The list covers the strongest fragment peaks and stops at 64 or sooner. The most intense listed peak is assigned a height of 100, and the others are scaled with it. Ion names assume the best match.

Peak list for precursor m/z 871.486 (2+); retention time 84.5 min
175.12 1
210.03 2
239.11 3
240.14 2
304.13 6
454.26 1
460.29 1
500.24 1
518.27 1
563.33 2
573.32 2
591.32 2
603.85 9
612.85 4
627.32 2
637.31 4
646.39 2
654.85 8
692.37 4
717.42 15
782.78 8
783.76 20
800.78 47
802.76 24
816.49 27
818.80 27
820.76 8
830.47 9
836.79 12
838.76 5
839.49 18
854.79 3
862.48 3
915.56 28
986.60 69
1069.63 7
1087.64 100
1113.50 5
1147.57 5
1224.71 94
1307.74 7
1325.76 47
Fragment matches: 175.12 y1+ | 460.29 y4+ | 646.39 y6+ | 717.42 y7+ | 816.49 y8+ | 915.56 y9+ | 986.60 y10+ | 1087.64 y11+ | 1224.71 y12+ | 612.85 y12++ | 1325.76 y13+ | 304.13 b3+ | 518.27 b5+ | 1069.63 y11-H2O+ | 603.85 y12-H2O++ | 1307.74 y13-H2O+ | 454.26 b5-CH4SO+ | 591.32 b6-CH4SO+ | 637.31 b6-H2O+ | 692.37 b7-CH4SO+ | 839.49 prec-CH4SO++ | 862.48 prec-H2O++ | 239.11 int. TH
Rank 1: GVM(ox)LTHTAVVASVITAR
ID confidence: firm
Next best: none
Modified residues: oxidation on M3; Formula: C75H132N22O23S; Calculated mass: 1740.9556 Da; Intensity explained: 70%; Cleavages seen: 11 of 16; Protein match: Long-chain-fatty-acid--CoA ligase (CHLRE_13g566650v5, A0A2K3CZB0); Residues: 241-257; Organism: Chlamydomonas reinhardtii; Residues the ladder does not order: G1-M3, S12-V13, I14-A16

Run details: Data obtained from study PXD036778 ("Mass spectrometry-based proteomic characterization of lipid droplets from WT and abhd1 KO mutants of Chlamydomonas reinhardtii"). The sample under study is from Chlamydomonas reinhardtii. Protease for the digest: trypsin. Spectra were acquired on Q Exactive HF.